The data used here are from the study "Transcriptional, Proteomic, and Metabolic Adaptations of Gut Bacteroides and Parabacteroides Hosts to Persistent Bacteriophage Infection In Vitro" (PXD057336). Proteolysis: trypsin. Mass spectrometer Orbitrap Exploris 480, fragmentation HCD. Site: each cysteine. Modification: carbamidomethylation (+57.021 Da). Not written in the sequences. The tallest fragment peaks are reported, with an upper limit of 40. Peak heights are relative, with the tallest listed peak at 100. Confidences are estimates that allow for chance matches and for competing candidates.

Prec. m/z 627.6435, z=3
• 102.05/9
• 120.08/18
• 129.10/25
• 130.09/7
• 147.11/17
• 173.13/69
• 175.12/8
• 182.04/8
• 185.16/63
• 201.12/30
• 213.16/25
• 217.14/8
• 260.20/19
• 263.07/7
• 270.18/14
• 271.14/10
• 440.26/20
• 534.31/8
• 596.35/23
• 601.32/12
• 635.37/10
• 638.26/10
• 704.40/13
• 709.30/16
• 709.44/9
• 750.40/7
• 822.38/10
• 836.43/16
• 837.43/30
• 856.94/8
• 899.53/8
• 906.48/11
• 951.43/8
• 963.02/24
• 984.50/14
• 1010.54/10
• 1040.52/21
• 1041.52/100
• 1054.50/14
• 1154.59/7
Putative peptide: TFKVDLPEELACEAMK
ID confidence: 0.90
Other contenders: none found
PTMs: only the fixed ones
Theoretical neutral mass: 1879.9060 Da
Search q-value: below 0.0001
Protein: Methylenetetrahydrofolate reductase (metF, A0A414L696)
Location: 253-268
Organism: Bacteroides intestinalis
Measured neutral mass: 1879.909 Da
Residues whose order the peaks leave open: T1-L6, P7-E8, C12-M15
Fragment annotation: 147.11: y1; 638.26: y5; 709.30: y6; 822.38: y7; 951.43: y8; 704.40: b6; 129.10: y1-H2O; 130.09: y1-NH3; 1041.52: b9-H2O; 102.05: imm. E; 120.08: imm. F